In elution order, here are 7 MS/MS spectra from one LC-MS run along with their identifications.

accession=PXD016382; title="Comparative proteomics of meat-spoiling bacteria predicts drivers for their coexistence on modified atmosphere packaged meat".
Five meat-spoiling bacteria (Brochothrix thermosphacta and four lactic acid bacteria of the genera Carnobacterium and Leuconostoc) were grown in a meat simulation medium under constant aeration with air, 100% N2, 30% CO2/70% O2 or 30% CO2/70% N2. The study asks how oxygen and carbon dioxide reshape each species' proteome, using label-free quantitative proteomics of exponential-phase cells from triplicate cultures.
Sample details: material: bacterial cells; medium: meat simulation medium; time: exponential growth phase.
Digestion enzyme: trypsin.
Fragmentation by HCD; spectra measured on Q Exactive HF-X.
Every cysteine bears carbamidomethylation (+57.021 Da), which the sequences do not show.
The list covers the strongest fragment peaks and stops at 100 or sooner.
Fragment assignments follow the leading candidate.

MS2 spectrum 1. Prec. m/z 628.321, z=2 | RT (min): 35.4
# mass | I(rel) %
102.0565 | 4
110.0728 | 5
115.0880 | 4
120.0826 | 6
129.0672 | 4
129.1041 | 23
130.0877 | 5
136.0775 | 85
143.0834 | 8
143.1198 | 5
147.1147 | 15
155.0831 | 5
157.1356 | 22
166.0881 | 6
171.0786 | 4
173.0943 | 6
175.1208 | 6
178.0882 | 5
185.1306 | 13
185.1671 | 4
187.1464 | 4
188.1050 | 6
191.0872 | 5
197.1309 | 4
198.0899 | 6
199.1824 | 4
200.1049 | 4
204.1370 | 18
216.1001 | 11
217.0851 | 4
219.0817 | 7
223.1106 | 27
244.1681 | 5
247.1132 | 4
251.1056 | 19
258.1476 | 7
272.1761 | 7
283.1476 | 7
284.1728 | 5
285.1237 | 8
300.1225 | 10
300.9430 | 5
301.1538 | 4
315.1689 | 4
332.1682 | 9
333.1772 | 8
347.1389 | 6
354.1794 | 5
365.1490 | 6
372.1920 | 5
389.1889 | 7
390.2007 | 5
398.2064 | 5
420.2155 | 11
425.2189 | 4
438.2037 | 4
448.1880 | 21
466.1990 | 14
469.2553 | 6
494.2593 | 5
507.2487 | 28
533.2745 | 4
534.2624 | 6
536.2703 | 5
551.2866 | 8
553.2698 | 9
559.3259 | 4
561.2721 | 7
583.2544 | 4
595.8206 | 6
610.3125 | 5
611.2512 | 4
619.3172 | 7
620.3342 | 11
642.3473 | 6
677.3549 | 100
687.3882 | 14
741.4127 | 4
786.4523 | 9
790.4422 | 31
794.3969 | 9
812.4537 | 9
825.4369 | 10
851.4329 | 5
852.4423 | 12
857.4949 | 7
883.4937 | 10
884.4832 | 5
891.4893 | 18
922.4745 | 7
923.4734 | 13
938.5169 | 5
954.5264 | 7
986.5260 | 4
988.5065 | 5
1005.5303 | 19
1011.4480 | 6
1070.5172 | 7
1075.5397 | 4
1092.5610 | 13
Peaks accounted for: 147.1147 [y1], 390.2007 [y3], 553.2698 [y4], 851.4329 [y7], 922.4745 [y8], 185.1306 [b2], 332.1682 [b3], 129.1041 [y1-H2O], 130.0877 [y1-NH3], 258.1476 [y2-H2O], 372.1920 [y3-H2O], 157.1356 [a2], 389.1889 [internal-IM[+15.9949]AG], 102.0565 [imm E], 136.0775 [imm Y], 852.4423 [y7 M+1], 923.4734 [y8 M+1]
Candidates:
  AIM[+15.9949]AGQIYNEK picked at isotope +2 | high, 85%
Order taken from the database: A1-I2, G5-I7, N9-E10

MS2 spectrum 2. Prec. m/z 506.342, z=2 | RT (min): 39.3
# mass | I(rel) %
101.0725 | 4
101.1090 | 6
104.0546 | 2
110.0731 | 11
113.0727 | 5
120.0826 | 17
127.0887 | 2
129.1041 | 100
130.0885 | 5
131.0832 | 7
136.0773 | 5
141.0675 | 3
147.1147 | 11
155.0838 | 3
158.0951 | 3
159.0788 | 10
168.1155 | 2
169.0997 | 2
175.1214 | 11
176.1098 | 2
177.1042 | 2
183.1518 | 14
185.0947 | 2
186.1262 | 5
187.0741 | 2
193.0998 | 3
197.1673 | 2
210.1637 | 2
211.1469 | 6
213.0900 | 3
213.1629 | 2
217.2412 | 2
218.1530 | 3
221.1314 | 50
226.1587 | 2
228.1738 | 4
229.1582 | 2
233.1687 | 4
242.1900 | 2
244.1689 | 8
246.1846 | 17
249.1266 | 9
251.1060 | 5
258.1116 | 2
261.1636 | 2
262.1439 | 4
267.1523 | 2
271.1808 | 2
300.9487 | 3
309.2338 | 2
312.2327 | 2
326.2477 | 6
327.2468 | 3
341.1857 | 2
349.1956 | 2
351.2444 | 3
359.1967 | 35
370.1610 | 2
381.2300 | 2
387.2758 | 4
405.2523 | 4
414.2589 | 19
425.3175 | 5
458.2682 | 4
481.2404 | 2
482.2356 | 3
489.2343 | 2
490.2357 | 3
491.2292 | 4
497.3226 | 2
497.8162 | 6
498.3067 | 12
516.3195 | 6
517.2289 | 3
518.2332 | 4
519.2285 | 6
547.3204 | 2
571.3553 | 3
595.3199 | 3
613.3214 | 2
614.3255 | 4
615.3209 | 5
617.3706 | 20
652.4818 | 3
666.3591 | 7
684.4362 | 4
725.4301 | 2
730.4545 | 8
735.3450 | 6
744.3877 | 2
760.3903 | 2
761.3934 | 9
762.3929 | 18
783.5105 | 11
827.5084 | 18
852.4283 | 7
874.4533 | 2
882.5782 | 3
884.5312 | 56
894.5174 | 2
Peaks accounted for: 147.1147 [y1], 262.1439 [y2], 359.1967 [y3], 458.2682 [y4], 571.3553 [y5], 684.4362 [y6], 783.5105 [y7], 882.5782 [y8], 228.1738 [b2], 327.2468 [b3], 652.4818 [b6], 129.1041 [y1-H2O], 130.0885 [y1-NH3], 341.1857 [y3-H2O], 210.1637 [b2-H2O], 211.1469 [b2-NH3], 309.2338 [b3-H2O], 101.1090 [a1], 497.3226 [precursor-NH3²⁺]
Candidates:
  KVVILVPDK picked at isotope +1 | very high, 99%
From protein: Cellulose synthase (CKN69_04575, A0A7Z8CZB3) | Order taken from the database: none

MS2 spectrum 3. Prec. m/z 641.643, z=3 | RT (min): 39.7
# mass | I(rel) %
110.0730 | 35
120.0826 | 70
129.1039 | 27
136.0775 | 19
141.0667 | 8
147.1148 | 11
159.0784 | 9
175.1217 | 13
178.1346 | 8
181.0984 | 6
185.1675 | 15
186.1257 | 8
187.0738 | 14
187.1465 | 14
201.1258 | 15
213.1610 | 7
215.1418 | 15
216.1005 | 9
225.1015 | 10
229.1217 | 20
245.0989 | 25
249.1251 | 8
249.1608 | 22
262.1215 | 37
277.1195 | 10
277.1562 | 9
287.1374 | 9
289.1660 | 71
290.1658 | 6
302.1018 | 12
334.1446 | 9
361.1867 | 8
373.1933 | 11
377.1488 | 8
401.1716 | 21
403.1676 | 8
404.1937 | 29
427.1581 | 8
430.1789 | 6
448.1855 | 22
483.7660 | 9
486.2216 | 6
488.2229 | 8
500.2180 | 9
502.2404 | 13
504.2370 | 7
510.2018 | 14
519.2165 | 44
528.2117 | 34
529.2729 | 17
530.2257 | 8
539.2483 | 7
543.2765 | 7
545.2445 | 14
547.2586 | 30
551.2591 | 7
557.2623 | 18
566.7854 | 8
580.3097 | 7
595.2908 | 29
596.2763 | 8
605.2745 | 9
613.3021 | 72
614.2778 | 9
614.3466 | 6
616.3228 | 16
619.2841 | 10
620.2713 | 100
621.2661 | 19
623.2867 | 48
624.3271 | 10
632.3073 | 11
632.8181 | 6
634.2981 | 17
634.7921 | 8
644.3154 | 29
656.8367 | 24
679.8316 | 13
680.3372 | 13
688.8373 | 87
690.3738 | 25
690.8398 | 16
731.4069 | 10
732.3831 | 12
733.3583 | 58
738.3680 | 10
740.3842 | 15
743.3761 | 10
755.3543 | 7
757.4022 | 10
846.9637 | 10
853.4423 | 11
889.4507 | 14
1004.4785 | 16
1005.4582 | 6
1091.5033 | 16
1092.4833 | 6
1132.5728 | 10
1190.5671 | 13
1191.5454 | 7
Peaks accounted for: 175.1217 [y1], 289.1660 [y2], 404.1937 [y3], 620.2713 [y5], 733.3583 [y6], 889.4507 [y8], 1004.4785 [y9], 1132.5728 [y10], 566.7854 [y10²⁺], 688.8373 [y12²⁺], 738.3680 [y13²⁺], 187.0738 [b2], 334.1446 [b3], 448.1855 [b4], 547.2586 [b5], 644.3154 [b6], 1091.5033 [b10], 1190.5671 [b11], 656.8367 [y12-CH4SO²⁺], 679.8316 [y12-H2O²⁺], 430.1789 [b4-H2O], 159.0784 [a2], 373.1933 [internal-PM[+15.9949]K], 377.1488 [internal-DFN], 488.2229 [internal-PM[+15.9949]KD], 545.2445 [internal-PM[+15.9949]KDG], 120.0826 [imm F], 680.3372 [y12-H2O²⁺ M+1]
Candidates:
  ADFNVPM[+15.9949]KDGVITN[+0.9840]DNR | high, 90%
  ADFNVP[+15.9949]MKDGVITN[+0.9840]DNR | very low, 5%
The doubt is over which residue is modified.
Order taken from the database: A1-D2, T13-N14

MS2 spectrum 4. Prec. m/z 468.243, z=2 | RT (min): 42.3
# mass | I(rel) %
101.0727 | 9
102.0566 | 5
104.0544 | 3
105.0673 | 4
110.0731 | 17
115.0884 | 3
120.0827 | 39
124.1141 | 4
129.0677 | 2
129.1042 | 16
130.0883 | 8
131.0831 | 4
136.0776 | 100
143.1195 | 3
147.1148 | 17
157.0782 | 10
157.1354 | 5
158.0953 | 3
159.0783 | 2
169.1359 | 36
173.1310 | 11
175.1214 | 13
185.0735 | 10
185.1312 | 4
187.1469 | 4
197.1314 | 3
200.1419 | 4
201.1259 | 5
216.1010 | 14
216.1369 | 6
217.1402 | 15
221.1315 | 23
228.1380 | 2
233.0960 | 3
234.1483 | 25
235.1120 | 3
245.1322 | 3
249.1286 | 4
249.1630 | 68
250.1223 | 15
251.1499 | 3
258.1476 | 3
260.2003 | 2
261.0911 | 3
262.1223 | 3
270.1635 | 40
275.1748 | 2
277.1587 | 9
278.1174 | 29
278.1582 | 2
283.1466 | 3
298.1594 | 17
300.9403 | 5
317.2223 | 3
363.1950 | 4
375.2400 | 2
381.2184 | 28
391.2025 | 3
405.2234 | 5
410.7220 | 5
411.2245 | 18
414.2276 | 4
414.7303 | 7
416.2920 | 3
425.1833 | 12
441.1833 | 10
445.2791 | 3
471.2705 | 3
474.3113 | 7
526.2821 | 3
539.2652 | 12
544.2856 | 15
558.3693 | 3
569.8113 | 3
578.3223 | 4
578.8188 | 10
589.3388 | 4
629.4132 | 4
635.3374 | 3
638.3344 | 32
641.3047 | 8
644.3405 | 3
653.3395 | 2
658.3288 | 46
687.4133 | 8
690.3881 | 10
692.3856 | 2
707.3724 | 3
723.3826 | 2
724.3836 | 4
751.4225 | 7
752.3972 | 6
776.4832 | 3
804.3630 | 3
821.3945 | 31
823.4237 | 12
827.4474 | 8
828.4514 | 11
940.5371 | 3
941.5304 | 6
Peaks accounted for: 147.1148 [y1], 234.1483 [y2], 381.2184 [y3], 544.2856 [y4], 658.3288 [y5], 821.3945 [y6], 277.1587 [b2], 391.2025 [b3], 129.1042 [y1-H2O], 130.0883 [y1-NH3], 216.1369 [y2-H2O], 641.3047 [y5-NH3], 804.3630 [y6-NH3], 249.1630 [a2], 441.1833 [internal-YNY], 120.0827 [imm F], 136.0776 [imm Y]
Candidates:
  LYNYFSK picked at isotope +1 | very high, 99%
From protein: Arginine repressor (argR, A0A2R7ZZ43) | Order taken from the database: none

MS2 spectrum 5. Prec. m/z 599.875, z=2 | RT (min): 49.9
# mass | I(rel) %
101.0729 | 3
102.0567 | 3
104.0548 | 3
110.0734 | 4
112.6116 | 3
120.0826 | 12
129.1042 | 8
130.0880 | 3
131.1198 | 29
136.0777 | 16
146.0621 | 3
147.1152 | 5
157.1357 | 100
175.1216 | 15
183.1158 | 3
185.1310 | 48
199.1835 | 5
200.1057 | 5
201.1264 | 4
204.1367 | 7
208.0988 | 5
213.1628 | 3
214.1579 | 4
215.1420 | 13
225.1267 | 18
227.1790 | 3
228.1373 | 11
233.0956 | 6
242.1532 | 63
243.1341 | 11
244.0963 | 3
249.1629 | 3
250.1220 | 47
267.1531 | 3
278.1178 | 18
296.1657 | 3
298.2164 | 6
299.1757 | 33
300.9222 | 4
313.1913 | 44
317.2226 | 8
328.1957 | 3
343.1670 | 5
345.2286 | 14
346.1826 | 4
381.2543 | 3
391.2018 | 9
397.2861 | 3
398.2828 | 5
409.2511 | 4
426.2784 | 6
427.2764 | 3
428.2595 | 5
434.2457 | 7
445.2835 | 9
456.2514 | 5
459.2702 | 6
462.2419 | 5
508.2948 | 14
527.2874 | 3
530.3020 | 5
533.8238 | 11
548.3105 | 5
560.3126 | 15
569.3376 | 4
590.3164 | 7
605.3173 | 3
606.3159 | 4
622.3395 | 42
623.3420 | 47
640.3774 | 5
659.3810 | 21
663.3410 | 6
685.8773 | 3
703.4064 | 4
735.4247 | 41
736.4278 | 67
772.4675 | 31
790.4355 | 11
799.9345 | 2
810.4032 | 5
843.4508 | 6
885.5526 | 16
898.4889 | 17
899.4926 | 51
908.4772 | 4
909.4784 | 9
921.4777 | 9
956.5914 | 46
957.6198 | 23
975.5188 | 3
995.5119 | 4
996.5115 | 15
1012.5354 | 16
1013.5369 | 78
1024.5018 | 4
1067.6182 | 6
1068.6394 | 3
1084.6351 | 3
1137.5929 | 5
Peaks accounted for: 147.1152 [y1], 204.1367 [y2], 317.2226 [y3], 445.2835 [y4], 560.3126 [y5], 659.3810 [y6], 772.4675 [y7], 885.5526 [y8], 956.5914 [y9], 242.1532 [b2], 313.1913 [b3], 426.2784 [b4], 129.1042 [y1-H2O], 130.0880 [y1-NH3], 428.2595 [y4-NH3], 1067.6182 [y10-NH3], 533.8238 [y10-H2O²⁺], 225.1267 [b2-NH3], 296.1657 [b3-NH3], 409.2511 [b4-NH3], 736.4278 [b7-NH3], 214.1579 [a2], 398.2828 [a4], 298.2164 [internal-AII], 299.1757 [internal-QLG], 343.1670 [internal-VDQ], 397.2861 [internal-AIIV], 456.2514 [internal-IVDQ], 101.0729 [imm Q]
Candidates:
  IQAIIVDQLGK picked at isotope +1 | very high, 99%
From protein: Acyl carrier protein (acpP, A0A2R7ZZG0) | Order taken from the database: I1-Q2

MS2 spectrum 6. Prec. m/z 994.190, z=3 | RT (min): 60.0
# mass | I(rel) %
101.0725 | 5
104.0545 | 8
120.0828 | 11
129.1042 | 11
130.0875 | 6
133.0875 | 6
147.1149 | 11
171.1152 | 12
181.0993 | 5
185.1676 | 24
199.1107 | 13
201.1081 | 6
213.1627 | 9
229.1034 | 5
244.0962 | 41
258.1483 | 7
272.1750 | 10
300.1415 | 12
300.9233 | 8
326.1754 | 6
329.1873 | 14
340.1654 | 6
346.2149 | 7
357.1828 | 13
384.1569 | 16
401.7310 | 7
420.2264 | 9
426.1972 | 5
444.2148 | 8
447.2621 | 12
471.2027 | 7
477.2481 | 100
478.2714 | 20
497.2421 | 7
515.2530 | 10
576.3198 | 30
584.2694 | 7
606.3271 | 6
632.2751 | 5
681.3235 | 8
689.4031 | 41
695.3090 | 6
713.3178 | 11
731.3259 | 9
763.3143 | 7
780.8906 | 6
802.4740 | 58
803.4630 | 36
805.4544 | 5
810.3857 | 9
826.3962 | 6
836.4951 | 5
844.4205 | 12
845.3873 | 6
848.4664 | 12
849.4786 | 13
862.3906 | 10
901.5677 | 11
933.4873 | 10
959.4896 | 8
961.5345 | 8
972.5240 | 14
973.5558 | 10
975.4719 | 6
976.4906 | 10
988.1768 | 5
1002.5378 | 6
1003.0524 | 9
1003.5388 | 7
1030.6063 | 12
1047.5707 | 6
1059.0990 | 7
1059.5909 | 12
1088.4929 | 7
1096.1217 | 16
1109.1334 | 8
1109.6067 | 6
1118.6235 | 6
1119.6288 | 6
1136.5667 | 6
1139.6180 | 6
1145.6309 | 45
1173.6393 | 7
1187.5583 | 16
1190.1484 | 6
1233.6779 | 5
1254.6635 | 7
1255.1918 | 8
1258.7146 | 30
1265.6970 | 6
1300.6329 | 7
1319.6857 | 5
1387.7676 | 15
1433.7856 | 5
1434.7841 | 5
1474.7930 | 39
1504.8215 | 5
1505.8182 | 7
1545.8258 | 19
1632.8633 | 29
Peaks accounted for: 147.1149 [y1], 346.2149 [y3], 447.2621 [y4], 836.4951 [y7], 973.5558 [y8], 1233.6779 [y10], 1433.7856 [y12], 1504.8215 [y13], 1002.5378 [y18²⁺], 1059.0990 [y19²⁺], 1254.6635 [y22²⁺], 229.1034 [b2], 300.1415 [b3], 471.2027 [b5], 763.3143 [b7], 862.3906 [b8], 975.4719 [b9], 129.1042 [y1-H2O], 130.0875 [y1-NH3], 258.1483 [y2-NH3], 329.1873 [y3-NH3], 478.2714 [y8-H2O²⁺], 201.1081 [a2], 101.0725 [imm Q], 104.0545 [imm M], 1434.7841 [y12 M+1], 1505.8182 [y13 M+1]
Candidates:
  MPAGNYEVLSGNQIASLM[+15.9949]LHYLLTAQK picked at isotope +2 | high, 85%
From protein: Phosphoglucomutase (CKN69_00480, A0A7Z8D3Z5) | Order taken from the database: M1-P2, G4-N5, Y6-E7, S10-I14, S16-L17, M18-L19, Y21-L23, A25-Q26

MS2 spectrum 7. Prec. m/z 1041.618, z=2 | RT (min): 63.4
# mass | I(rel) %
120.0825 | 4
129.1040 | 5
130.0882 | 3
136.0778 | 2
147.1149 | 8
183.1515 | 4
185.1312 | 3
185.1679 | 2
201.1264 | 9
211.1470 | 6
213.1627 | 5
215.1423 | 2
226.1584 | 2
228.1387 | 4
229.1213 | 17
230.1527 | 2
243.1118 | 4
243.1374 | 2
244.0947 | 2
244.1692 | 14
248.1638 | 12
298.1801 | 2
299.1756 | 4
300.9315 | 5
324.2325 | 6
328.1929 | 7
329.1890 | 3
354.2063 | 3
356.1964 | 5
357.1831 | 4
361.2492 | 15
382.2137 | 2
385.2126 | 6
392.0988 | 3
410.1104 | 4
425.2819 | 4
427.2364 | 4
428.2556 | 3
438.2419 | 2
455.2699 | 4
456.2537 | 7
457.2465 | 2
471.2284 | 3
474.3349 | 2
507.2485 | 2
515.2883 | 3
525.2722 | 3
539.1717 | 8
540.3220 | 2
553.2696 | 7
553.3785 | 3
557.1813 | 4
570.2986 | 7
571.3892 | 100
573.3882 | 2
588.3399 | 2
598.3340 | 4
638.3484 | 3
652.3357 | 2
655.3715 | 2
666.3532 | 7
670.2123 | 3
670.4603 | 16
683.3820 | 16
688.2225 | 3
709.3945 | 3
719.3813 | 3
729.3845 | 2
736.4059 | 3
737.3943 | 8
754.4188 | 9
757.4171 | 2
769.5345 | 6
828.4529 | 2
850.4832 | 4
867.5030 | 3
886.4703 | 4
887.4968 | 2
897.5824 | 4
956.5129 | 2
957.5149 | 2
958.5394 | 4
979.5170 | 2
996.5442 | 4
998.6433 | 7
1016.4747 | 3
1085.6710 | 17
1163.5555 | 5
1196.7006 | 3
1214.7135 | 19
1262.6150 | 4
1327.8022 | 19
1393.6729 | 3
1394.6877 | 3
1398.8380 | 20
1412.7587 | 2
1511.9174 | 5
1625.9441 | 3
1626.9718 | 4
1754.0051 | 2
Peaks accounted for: 147.1149 [y1], 248.1638 [y2], 361.2492 [y3], 474.3349 [y4], 571.3892 [y5], 670.4603 [y6], 769.5345 [y7], 897.5824 [y8], 998.6433 [y9], 1085.6710 [y10], 1214.7135 [y11], 1327.8022 [y12], 1398.8380 [y13], 1511.9174 [y14], 229.1213 [b2], 328.1929 [b3], 385.2126 [b4], 456.2537 [b5], 570.2986 [b6], 683.3820 [b7], 754.4188 [b8], 867.5030 [b9], 996.5442 [b10], 129.1040 [y1-H2O], 130.0882 [y1-NH3], 230.1527 [y2-H2O], 553.3785 [y5-H2O], 1196.7006 [y11-H2O], 438.2419 [b5-H2O], 553.2696 [b6-NH3], 666.3532 [b7-NH3], 736.4059 [b8-H2O], 737.3943 [b8-NH3], 850.4832 [b9-NH3], 979.5170 [b10-NH3], 201.1264 [a2], 428.2556 [a5], 183.1515 [internal-PI-CO], 185.1312 [internal-LA], 185.1679 [internal-LV-CO], 211.1470 [internal-PI], 213.1627 [internal-LV], 215.1423 [internal-LT], 228.1387 [internal-NL], 243.1118 [internal-GAN], 243.1374 [internal-LE], 299.1756 [internal-ANL], 324.2325 [internal-PIL], 329.1890 [internal-TQV], 356.1964 [internal-GANL], 425.2819 [internal-PILT]
Candidates:
  DLVGANLALESTQVVPILTK picked at isotope +1 | very high, 99%
Order taken from the database: D1-L2